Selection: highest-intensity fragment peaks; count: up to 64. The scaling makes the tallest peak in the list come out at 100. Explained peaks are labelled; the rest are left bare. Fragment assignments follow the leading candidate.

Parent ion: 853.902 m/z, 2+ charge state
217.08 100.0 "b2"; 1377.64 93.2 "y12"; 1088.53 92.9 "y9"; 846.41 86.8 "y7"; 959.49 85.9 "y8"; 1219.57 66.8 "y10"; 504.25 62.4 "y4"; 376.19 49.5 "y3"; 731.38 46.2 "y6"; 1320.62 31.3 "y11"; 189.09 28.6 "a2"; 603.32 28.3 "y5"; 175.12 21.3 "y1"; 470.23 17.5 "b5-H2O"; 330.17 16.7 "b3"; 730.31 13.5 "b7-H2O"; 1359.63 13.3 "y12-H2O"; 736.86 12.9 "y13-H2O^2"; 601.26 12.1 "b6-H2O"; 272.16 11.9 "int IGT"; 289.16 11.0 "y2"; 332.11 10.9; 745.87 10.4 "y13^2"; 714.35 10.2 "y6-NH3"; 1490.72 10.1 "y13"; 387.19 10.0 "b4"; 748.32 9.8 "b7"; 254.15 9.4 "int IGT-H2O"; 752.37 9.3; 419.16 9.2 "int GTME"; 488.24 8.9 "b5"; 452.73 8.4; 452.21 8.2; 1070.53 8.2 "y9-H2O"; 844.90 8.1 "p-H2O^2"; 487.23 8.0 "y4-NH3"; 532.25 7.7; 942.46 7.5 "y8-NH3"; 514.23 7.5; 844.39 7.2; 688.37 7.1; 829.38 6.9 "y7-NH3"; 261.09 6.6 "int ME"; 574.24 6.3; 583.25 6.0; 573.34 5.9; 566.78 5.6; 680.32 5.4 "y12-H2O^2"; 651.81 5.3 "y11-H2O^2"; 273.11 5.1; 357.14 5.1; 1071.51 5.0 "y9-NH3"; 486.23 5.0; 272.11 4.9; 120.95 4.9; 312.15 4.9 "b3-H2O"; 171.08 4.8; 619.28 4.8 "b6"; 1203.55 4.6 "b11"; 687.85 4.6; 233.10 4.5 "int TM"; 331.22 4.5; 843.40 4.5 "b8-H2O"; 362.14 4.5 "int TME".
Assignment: SEIGTMELDQVQSNR
Chance of being right: 99%
Formula: C68H115N21O28S; Monoisotopic mass: 1705.7941 Da; Matched intensity: 89%; Bond coverage: 13 of 14; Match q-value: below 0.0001; From protein: SPFH domain, Band 7 family protein (Pden_0057, A1AY30); Protein positions: 128-142; Taxon: Paracoccus denitrificans

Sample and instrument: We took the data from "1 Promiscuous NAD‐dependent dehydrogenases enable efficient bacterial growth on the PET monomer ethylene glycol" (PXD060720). This sample is of Paracoccus denitrificans SD1 origin. Sample details: material: cells. Peptides were generated by digestion with trypsin. MS instrument: Orbitrap Exploris 480 | fragmentation: HCD.